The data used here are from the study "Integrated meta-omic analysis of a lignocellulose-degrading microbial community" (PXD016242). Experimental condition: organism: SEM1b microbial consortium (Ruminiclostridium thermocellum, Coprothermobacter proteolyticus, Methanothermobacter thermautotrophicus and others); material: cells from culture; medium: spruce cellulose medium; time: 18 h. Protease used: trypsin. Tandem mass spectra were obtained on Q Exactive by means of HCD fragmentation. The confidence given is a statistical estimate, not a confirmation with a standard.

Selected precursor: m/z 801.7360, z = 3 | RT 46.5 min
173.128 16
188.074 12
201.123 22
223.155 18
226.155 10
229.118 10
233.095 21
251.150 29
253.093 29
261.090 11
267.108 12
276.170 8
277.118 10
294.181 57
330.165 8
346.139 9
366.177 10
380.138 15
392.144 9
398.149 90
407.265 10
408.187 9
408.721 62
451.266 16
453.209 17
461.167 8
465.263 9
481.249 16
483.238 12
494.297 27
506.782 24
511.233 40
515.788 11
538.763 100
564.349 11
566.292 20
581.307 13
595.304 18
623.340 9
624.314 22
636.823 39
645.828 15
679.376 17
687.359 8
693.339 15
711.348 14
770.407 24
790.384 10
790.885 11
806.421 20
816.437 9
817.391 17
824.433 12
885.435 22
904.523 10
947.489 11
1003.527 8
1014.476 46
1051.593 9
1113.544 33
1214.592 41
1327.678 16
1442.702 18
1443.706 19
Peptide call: MEHLISLHDLTVEDFESIFK
P(correct): 0.99
Mods: none
Molecular formula: C109H167N25O34S
Calculated monoisotopic mass: 2402.1828 Da
Precursor mass error: +1.4 ppm
Matched intensity: 80%
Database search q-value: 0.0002
From protein: Ornithine carbamoyltransferase (Cthe_1869, A3DGL1)
Protein positions: 1-20
Residues the ladder does not order: M1-E2, F19-K20
Peak identities: IS-CO internal at 173.128; IS internal at 201.123; HL-CO internal at 223.155; DL internal at 229.118; a2 at 233.095; HL internal at 251.150; HD internal at 253.093; b2 at 261.090; EH internal at 267.108; y2-H2O at 276.170; FE internal at 277.118; y2 at 294.181; DLT internal at 330.165; LHD internal at 366.177; b3-H2O at 380.138; EDF internal at 392.144; b3 at 398.149; y3 at 407.265; HLIS internal at 451.266; SLHD internal at 453.209; b8++ at 481.249; a4 at 483.238; y4 at 494.297; b4 at 511.233; b9++ at 538.763; b10++ at 595.304; y5 at 623.340; b5 at 624.314; b11-H2O++ at 636.823; b11++ at 645.828; b6-H2O at 693.339; b6 at 711.348; y6 at 770.407; y13++ at 790.384; y13++ M+1 at 790.885; b7-H2O at 806.421; b14++ at 817.391; b7 at 824.433; y7 at 885.435; y17++ at 1003.527; y8 at 1014.476; y9 at 1113.544; y10 at 1214.592; y11 at 1327.678; y12 at 1442.702; y12 M+1 at 1443.706